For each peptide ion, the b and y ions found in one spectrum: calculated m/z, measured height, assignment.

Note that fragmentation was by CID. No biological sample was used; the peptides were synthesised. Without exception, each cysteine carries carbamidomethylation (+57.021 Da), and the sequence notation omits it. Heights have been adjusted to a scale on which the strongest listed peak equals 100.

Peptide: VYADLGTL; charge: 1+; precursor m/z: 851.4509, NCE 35
263.139 : 2 "b2"
403.255 : 7 "y4"
449.203 : 11 "b4"
518.282 : 11 "y5"
562.287 : 56 "b5"
589.319 : 27 "y6"
619.309 : 38 "b6"
720.356 : 100 "b7"
752.383 : 2 "y7"

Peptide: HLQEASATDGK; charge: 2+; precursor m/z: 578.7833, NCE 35
204.134 : 17 "y2"
251.150 : 42 "b2"
319.161 : 5 "y3"
325.161 : 1 "y7^2+"
333.664 : 2 "b6^2+"
379.209 : 3 "b3"
420.209 : 11 "y4"
491.246 : 5 "y5"
505.731 : 2 "b10^2+"
508.251 : 16 "b4"
510.254 : 10 "y10^2+"
649.315 : 18 "y7"
666.321 : 4 "b6"
737.358 : 9 "b7"
778.358 : 27 "y8"
838.405 : 4 "b8"
906.416 : 100 "y9"
953.432 : 60 "b9"
1010.454 : 13 "b10"
1019.500 : 45 "y10"

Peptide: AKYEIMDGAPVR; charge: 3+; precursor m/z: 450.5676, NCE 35
175.119 : 4 "y1"
186.124 : 19 "y3^2+"
200.139 : 3 "b2"
221.642 : 2 "y4^2+"
250.153 : 2 "y5^2+"
274.187 : 5 "y2"
303.168 : 1 "b5^2+"
307.666 : 4 "y6^2+"
368.689 : 7 "b6^2+"
371.240 : 100 "y3"
373.187 : 6 "y7^2+"
426.202 : 40 "b7^2+"
442.277 : 15 "y4"
454.713 : 1 "b8^2+"
490.231 : 26 "b9^2+"
492.245 : 2 "b4"
499.299 : 32 "y5"
538.758 : 5 "b10^2+"
575.782 : 4 "y10^2+"
588.292 : 2 "b11^2+"
605.329 : 6 "b5"
614.326 : 18 "y6"
736.370 : 6 "b6"
745.366 : 1 "y7"
851.397 : 6 "b7"
908.418 : 3 "b8"
979.455 : 4 "b9"

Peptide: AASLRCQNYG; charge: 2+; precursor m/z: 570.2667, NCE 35
239.103 : 9 "y2"
250.153 : 3 "b5^2+"
353.146 : 4 "y3"
451.219 : 11 "b8^2+"
481.204 : 2 "y4"
499.299 : 25 "b5"
532.751 : 100 "b9^2+"
534.748 : 1 "y9^2+"
641.235 : 5 "y5"
659.329 : 3 "b6"
787.388 : 10 "b7"
797.336 : 6 "y6"
901.431 : 18 "b8"
910.420 : 1 "y7"
997.452 : 3 "y8"

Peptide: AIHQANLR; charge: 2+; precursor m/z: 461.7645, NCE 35
175.119 : 2 "y1"
185.128 : 2 "b2"
288.203 : 2 "y2"
322.187 : 14 "b3"
369.704 : 100 "y6^2+"
402.246 : 4 "y3"
426.246 : 5 "y7^2+"
450.246 : 6 "b4"
473.283 : 12 "y4"
521.283 : 2 "b5"
601.342 : 26 "y5"
635.326 : 1 "b6"
738.401 : 10 "y6"
748.410 : 2 "b7"

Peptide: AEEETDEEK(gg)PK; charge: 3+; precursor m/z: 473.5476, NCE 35
201.087 : 26 "b2"
244.166 : 19 "y2"
308.177 : 4 "y4^2+"
330.130 : 5 "b3"
372.698 : 15 "y5^2+"
430.211 : 23 "y6^2+"
459.172 : 91 "b4"
480.735 : 1 "y7^2+"
486.303 : 16 "y3"
545.257 : 30 "y8^2+"
560.220 : 13 "b5"
588.239 : 19 "b9^2+"
609.778 : 100 "y9^2+"
615.346 : 20 "y4"
636.765 : 1 "b10^2+"
674.299 : 21 "y10^2+"
675.247 : 12 "b6"
744.389 : 4 "y5"
804.289 : 4 "b7"
859.416 : 2 "y6"
933.332 : 1 "b8"

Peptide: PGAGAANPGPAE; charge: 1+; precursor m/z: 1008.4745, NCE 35
316.150 : 6 "y3"
354.177 : 7 "b5"
373.172 : 6 "y4"
425.214 : 19 "b6"
470.225 : 100 "y5"
539.257 : 84 "b7"
584.267 : 28 "y6"
636.310 : 11 "b8"
655.305 : 4 "y7"
693.331 : 24 "b9"
726.342 : 1 "y8"
783.363 : 6 "y9"
790.384 : 2 "b10"
854.400 : 7 "y10"
861.421 : 46 "b11"
911.422 : 4 "y11"

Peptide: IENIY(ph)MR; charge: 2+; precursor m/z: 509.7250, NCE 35
175.119 : 1 "y1"
243.134 : 32 "b2"
306.159 : 5 "y2"
357.177 : 17 "b3"
388.662 : 6 "y5^2+"
453.183 : 4 "y6^2+"
470.261 : 14 "b4"
549.189 : 43 "y3"
662.273 : 18 "y4"
713.291 : 3 "b5"
776.316 : 100 "y5"
844.331 : 1 "b6"
905.359 : 8 "y6"

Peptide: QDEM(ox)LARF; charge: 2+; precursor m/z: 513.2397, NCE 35
166.086 : 29 "y1"
244.093 : 7 "b2"
322.187 : 100 "y2"
327.176 : 7 "y5^2+"
373.135 : 6 "b3"
391.697 : 10 "y6^2+"
393.224 : 80 "y3"
430.700 : 90 "b7^2+"
449.210 : 5 "y7^2+"
506.309 : 45 "y4"
633.255 : 4 "b5"
653.344 : 14 "y5"
704.292 : 6 "b6"
782.387 : 16 "y6"
860.393 : 20 "b7"
897.413 : 4 "y7"